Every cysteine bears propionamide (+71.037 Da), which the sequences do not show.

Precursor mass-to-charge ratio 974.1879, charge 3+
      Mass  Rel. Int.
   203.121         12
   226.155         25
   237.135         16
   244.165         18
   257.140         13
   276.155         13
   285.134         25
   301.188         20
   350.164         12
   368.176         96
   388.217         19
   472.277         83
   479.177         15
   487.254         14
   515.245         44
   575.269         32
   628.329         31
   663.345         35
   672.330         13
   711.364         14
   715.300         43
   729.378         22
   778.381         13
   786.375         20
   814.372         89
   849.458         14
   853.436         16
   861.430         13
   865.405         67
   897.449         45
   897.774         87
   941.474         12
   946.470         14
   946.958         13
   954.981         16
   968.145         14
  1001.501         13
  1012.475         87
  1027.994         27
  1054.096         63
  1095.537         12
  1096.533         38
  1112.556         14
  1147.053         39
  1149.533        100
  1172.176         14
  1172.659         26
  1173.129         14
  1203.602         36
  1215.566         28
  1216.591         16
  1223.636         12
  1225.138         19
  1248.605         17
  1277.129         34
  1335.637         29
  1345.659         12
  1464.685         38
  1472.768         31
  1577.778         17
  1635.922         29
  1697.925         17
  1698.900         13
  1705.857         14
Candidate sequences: {"GYEEVHVPALKPKPFGSEEQLLPVEK": "probable, 90%"}
Molecular formula: C135H210N32O40; Theoretical neutral mass: 2919.5382 Da; Mass error: +1.3 ppm; Share of listed intensity explained: 24%; Cleavages seen: 9 of 25; Species: Homo sapiens; Neutral mass: 2919.542 Da; Order taken from the database: G1-E4, P8-L10, P12-K13, P14-L22, P23-V24, E25-K26
Explained peaks: {"y2": 276.16, "y4": 472.28, "b4": 479.18, "b6": 715.30, "a7": 786.38, "b7": 814.37, "y15²⁺": 849.46, "y19²⁺": 1054.10, "b10": 1095.54, "y21²⁺": 1172.18, "b11": 1223.64, "b22²⁺": 1225.14, "y13": 1472.77, "y15": 1697.93}

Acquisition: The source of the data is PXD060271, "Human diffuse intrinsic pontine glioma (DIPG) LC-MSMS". Taxonomy: Homo sapiens. Digested with trypsin. The mass spectrometer used was Q Exactive HF, with HCD as the fragmentation method.